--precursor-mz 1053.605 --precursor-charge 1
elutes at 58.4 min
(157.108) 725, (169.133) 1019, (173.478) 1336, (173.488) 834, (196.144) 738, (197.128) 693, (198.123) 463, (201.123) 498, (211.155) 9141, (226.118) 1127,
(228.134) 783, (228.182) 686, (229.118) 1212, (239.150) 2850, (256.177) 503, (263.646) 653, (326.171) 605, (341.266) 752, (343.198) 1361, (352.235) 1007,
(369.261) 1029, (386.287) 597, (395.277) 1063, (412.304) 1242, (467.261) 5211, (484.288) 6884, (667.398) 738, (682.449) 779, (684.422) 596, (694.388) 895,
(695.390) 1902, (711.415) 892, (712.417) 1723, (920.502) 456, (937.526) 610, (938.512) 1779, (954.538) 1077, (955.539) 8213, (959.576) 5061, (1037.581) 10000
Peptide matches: {"RVLDINPQV": "98%"}
Elemental formula: C46H80N14O14 | Matched intensity: 24% | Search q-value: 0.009 | Neutral mass: 1052.598 Da
Assignments:
228.134,y2-H2O
228.182,a2
256.177,b2
341.266,a3
343.198,y3
369.261,b3
467.261,b4-NH3
484.288,b4
694.388,b6-NH3
711.415,b6

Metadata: Species sampled: Homo sapiens. The sample: run type: fraction series; strain: SK-N-MC expressing HLA-A*02:01; material: cells; health: Ewing sarcoma; treatment: interferon gamma; dose: 100 IU/mL; time: 24 h; extract: HLA class I peptides (bb7.2 immunoprecipitation); fraction: 8. Enzyme field: none; sample not digested. Which instrument and fragmentation? Orbitrap Fusion and HCD.